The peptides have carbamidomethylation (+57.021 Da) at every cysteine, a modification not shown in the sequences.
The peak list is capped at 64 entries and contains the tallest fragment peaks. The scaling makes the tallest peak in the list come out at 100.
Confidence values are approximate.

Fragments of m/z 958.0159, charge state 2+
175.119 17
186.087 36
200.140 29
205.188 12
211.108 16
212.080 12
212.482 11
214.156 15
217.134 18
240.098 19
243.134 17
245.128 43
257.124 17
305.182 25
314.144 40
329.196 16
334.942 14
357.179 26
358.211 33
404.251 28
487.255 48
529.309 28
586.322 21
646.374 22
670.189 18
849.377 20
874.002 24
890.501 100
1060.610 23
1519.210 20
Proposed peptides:
1. GQQLADELGIPFLEVSAK, 90%
Mods: none
Formula: C86H139N21O28
Calculated mass: 1914.0098 Da
Share of listed intensity explained: 53%
From protein: Ras-related protein Rab-8A (MMYC01_204816, A0A175VY54)
Species: Madurella mycetomatis
Observed mass: 1914.017 Da
Residues whose order the peaks leave open: G1-Q2, L4-L8, G9-I10, P11-F12, L13-E14, S16-K18
Ion assignments: [(186.087, "b2"), (200.140, "y2-H2O"), (305.182, "y3"), (314.144, "b3"), (358.211, "int. IPF"), (404.251, "y4"), (487.255, "int. PFLE"), (586.322, "int. PFLEV"), (646.374, "y6"), (890.501, "y8"), (1060.610, "y10")]

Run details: Species sampled: Madurella mycetomatis. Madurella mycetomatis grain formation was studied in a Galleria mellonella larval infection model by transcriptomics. The digestion used trypsin. Run on Q Exactive, fragmented with HCD.